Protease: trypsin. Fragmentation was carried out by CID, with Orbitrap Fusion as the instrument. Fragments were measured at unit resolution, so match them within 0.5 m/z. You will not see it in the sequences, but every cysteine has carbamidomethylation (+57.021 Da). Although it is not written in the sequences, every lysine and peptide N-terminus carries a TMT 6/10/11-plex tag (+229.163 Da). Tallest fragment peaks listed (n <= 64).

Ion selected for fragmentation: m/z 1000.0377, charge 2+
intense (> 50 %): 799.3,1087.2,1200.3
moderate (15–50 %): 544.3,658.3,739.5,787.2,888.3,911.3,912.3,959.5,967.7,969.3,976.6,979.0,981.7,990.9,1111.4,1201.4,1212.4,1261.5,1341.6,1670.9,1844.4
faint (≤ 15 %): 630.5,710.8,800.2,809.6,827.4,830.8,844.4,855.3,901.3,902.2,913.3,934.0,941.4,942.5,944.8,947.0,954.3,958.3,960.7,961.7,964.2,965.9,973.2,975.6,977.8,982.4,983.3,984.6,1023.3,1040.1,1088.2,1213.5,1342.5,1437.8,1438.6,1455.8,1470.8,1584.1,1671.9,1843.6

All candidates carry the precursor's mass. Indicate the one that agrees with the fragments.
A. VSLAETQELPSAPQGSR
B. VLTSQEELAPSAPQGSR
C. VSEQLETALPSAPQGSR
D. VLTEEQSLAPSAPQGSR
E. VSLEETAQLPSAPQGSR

Result: E, VSLEETAQLPSAPQGSR. Matching b and y ions: 11 for A, 7 for B, 10 for C, 6 for D and 17 for E.

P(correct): 99%
Peak annotations: y5 544.3 | b4 658.3 | b5 787.2 | y8 799.3 | y8 iso1 800.2 | b6 888.3 | y9 912.3 | y9 iso1 913.3 | b7-H2O 941.4 | b7 959.5 | b7 iso1 960.7 | parent-H2O^2+ 990.9 | y10-NH3 1023.3 | y10 1040.1 | b8 1087.2 | b8 iso1 1088.2 | y11 1111.4 | b9 1200.3 | b9 iso1 1201.4 | y12 1212.4 | y12 iso1 1213.5 | y13 1341.6 | y13 iso1 1342.5 | b12-NH3 1438.6 | b12 1455.8 | y14 1470.8 | y16 1670.9 | y16 iso1 1671.9